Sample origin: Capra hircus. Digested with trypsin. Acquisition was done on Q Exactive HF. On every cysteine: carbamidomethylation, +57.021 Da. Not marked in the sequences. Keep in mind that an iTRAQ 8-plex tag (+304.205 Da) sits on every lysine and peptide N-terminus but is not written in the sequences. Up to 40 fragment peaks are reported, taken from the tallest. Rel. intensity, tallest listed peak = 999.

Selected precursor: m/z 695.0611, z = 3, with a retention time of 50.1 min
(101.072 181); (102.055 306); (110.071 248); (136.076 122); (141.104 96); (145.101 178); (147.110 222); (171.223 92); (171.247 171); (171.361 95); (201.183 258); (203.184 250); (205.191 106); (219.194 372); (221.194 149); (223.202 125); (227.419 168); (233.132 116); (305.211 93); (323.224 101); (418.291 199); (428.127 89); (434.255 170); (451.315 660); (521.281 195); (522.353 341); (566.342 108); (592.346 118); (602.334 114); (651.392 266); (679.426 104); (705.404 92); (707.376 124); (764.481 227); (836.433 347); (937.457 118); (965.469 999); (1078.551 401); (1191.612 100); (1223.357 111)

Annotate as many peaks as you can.
965.469 b6; 451.315 y1; 1078.551 b7; 836.433 b5; 522.353 y2; 102.055 immonium E; 651.392 y3; 764.481 y4; 521.281 b2; 101.072 immonium Q; 434.255 b1; 707.376 b4; 602.334 b3-H2O; 1191.612 b8; 305.211 whole tag

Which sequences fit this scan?
ESVSEELLQLEAK
Probability: 99%
Alternative assignments: -

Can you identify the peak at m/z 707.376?
Assignment for m/z 707.376: b4, i.e. the first 4 residues (ESVS), charge 1+.

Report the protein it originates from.
Exostosin-like 3 (EXTL3, A0A452GBC4), residues 87 to 99 (other genes whose proteins hold it: 1).

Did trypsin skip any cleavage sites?
The peptide contains none.

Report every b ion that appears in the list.
b1, b2, b4, b5, b6, b7 and b8.